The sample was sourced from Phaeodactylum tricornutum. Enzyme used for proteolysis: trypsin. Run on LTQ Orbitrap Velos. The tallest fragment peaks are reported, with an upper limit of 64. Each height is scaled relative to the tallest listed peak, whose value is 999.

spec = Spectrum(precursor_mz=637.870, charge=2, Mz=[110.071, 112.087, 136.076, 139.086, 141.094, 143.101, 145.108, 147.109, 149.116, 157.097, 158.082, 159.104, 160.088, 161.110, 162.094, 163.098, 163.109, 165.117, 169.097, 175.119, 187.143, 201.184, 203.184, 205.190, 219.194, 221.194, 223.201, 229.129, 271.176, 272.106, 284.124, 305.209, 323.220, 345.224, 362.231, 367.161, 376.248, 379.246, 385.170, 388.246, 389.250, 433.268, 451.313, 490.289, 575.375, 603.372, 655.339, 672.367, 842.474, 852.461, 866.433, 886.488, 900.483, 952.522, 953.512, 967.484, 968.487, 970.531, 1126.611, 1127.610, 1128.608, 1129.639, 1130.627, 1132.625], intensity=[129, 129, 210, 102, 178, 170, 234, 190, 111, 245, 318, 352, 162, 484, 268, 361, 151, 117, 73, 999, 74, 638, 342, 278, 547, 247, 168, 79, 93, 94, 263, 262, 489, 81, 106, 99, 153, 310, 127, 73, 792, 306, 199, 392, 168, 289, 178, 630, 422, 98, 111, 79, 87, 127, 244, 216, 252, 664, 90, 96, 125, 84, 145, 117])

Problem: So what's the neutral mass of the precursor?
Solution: The expression (m/z − 1.00728) × 2 evaluates to 1273.725 Da.

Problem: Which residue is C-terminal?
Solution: R, arginine.

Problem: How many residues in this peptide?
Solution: It contains 9 residues.

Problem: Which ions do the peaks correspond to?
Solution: 175.12 [y1] | 389.25 [y3] | 672.37 [y6] | 842.47 [y8] | 433.27 [b1] | 490.29 [b2] | 603.37 [b3] | 886.49 [b6] | 271.18 [y2-NH3] | 655.34 [y6-NH3] | 970.53 [b7-NH3] | 575.38 [a3] | 284.12 [internal-PAD] | 385.17 [internal-PADT] | 112.09 [immonium R-NH3] | 305.21 [whole tag]

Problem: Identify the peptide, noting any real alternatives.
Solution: [iTRAQ8plex]-QGIPADTLR - 98%